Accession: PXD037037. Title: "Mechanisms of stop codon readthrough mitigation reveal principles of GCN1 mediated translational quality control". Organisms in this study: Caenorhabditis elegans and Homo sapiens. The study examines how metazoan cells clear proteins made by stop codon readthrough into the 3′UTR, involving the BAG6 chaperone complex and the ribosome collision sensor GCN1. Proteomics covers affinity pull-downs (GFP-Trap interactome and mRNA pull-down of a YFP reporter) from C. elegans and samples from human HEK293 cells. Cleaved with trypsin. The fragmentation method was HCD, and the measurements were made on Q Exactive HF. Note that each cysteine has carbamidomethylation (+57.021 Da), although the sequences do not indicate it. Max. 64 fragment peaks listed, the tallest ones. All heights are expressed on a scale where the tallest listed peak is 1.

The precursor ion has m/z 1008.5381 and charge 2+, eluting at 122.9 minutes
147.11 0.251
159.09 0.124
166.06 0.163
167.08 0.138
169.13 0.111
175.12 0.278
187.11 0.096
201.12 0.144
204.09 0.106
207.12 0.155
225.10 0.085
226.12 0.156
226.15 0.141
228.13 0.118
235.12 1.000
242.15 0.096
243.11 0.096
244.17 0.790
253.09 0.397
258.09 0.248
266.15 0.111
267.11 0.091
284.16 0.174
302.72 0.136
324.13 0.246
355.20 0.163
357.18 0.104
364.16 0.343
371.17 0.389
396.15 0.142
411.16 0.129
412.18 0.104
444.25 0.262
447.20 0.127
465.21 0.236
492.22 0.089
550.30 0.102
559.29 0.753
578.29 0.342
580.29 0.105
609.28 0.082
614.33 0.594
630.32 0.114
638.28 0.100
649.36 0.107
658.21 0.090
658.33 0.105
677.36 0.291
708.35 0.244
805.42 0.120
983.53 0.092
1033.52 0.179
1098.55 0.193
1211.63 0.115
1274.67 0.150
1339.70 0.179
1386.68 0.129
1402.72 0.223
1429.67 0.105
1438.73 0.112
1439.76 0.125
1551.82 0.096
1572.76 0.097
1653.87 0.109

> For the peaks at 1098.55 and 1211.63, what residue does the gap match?
Observed difference: 113.08. Matching residue: leucine or isoleucine (L/I). Residue mass: 113.08.

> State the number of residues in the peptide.
17 residues in total.

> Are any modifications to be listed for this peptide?
No, nothing to report.

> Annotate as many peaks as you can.
147.11 y1 | 207.12 a2 | 226.12 internal QP | 226.15 y2-H2O | 228.13 internal VQ | 235.12 b2 | 242.15 internal QL | 244.17 y2 | 258.09 internal PC | 267.11 internal HE | 357.18 internal QLD | 364.16 b3 | 371.17 internal PCI | 447.20 b4-H2O | 465.21 b4 | 550.30 a5 | 578.29 b5 | 614.33 y5 | 649.36 a6 | 677.36 b6 | 805.42 b7 | 983.53 y8 | 1033.52 b9 | 1098.55 y9 | 1211.63 y10 | 1274.67 b11 | 1339.70 y11 | 1402.72 b12

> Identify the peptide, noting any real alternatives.
PHETLVQLDLQQPCIPK [0.99]

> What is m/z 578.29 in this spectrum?
Identity of m/z 578.29: b5 - the first 5 residues (PHETL), charge 1+.

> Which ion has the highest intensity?
m/z 235.12 corresponds to b2, i.e. the first 2 residues (PH), charge 1+.